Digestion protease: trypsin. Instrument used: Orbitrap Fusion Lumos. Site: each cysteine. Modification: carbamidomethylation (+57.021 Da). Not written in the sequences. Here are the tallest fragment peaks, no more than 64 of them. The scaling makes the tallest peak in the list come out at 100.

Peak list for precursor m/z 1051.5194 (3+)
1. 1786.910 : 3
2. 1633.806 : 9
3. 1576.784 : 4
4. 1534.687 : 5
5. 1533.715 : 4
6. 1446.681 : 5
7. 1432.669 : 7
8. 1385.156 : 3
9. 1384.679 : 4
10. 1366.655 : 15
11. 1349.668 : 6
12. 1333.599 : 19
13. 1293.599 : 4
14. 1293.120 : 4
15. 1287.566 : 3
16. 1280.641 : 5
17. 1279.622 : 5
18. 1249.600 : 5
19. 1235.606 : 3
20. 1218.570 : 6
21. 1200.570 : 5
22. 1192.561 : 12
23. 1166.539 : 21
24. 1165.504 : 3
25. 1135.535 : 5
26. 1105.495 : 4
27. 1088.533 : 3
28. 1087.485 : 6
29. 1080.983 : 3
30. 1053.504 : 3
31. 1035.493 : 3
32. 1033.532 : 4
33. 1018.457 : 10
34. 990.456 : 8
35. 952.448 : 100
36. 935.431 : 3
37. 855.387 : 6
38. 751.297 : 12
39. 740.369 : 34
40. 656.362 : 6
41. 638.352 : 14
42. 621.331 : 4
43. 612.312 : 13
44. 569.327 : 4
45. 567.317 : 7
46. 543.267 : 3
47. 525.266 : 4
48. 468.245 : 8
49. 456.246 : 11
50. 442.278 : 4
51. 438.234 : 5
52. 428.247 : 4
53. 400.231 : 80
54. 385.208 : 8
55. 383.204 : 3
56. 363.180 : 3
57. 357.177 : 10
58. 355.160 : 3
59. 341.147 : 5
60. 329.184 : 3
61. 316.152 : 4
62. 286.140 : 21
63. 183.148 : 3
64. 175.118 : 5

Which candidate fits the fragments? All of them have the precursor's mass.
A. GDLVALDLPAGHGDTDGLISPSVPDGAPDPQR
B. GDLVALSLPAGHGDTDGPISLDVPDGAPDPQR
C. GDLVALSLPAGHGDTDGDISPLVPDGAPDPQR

Option B. The matched b and y ions number 12 for A, 20 for B and 16 for C.

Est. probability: 99%
Ions assigned: {"175.118": "y1", "400.231": "y3", "612.312": "y5", "740.369": "y7", "855.387": "y8", "952.448": "y9", "1166.539": "y11", "1279.622": "y12", "1366.655": "y13", "1633.806": "y16", "1192.561": "y24²⁺", "1384.679": "y28²⁺", "286.140": "b3", "385.208": "b4", "456.246": "b5", "569.327": "b6", "656.362": "b7", "1576.784": "b17", "1786.910": "b19", "1235.606": "b26²⁺", "383.204": "y3-NH3", "935.431": "y9-NH3", "1135.535": "y23-NH3²⁺", "438.234": "b5-H2O", "638.352": "b7-H2O", "428.247": "a5", "316.152": "int. SLD", "341.147": "int. DPQ", "363.180": "int. PAGH"}